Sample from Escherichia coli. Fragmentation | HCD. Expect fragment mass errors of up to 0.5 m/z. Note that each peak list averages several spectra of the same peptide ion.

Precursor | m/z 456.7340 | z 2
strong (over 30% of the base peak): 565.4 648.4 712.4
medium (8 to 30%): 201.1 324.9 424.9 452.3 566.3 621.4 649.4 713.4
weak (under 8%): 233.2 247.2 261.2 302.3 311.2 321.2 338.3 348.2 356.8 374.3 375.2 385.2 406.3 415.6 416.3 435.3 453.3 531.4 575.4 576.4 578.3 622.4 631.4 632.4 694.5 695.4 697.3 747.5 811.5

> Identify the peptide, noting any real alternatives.
TVM[+15.9949]LNYR (confidence 0.99)

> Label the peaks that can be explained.
- b2, 201.1
- y2-NH3, 321.2
- y2, 338.3
- b3, 348.2
- y5^2, 356.8
- y6^2, 406.3
- y3-NH3, 435.3
- y3, 452.3
- y3 13C, 453.3
- y4, 565.4
- y4 13C, 566.3
- b5, 575.4
- b5 13C, 576.4
- y5-H2O, 694.5
- y5-NH3, 695.4
- y5, 712.4
- y5 13C, 713.4
- y6, 811.5

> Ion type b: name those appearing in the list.
b2, b3 and b5.

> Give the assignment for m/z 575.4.
Assignment for m/z 575.4: b5, i.e. the first 5 residues (TVMLN), charge 1+.